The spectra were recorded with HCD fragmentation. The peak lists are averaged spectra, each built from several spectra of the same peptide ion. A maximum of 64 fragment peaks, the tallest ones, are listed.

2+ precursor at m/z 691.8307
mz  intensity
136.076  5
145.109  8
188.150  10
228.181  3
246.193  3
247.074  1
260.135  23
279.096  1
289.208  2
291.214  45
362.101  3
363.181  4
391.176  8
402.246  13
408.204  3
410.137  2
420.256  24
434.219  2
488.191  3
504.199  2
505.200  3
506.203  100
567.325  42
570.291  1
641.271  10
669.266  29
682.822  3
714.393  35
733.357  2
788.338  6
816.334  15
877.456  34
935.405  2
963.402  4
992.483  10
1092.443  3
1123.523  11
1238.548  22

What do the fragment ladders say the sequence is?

Precursor record: m/z 691.8307 | charge 2+ | neutral mass 1381.647 Da.

y series from the C-terminal end, starting value H2O + H+ (19.018):
y1 291.214: +272.196 = K(+144.10)
y2 420.256: +129.042 = E
y3 567.325: +147.069 = F
y4 714.393: +147.068 = F
y5 877.456: +163.063 = Y
y6 992.483: +115.027 = D
y7 1123.523: +131.040 = M
Difference between MH+ and the last y ion: 259.13 = D with the terminal +144.10

b ions: N-terminus first, starting mass one proton (1.007):
b1 260.135: +259.128 = D with the terminal +144.10
b2 391.176: +131.041 = M
b3 506.203: +115.027 = D
b4 669.266: +163.063 = Y
b5 816.334: +147.068 = F
b6 963.402: +147.068 = F
b7 1092.443: +129.041 = E
(MH+ - H2O) less the final b ion: 272.20 = K(+144.10)

The peptide [+144.1021]-DMDYFFEK[+144.1021] is the match, with a theoretical mass of 1381.647 Da.

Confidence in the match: confident
Annotated peaks:
| m/z | ion |
|---|---|
| 506.203 | b3 |
| 291.214 | y1 |
| 567.325 | y3 |
| 714.393 | y4 |
| 877.456 | y5 |
| 669.266 | b4 |
| 420.256 | y2 |
| 260.135 | b1 |
| 816.334 | b5 |
| 402.246 | y2-H2O |
| 1123.523 | y7 |
| 641.271 | a4 |
| 992.483 | y6 |
| 145.109 | whole tag |
| 391.176 | b2 |
| 788.338 | a5 |
| 136.076 | imm. Y |
| 963.402 | b6 |
| 363.181 | a2 |
| 682.822 | p-H2O(2+) |
| 1092.443 | b7 |
| 488.191 | b3-H2O |
| 935.405 | a6 |
| 410.137 | int. MDY |
| 247.074 | int. MD |
| 279.096 | int. DY |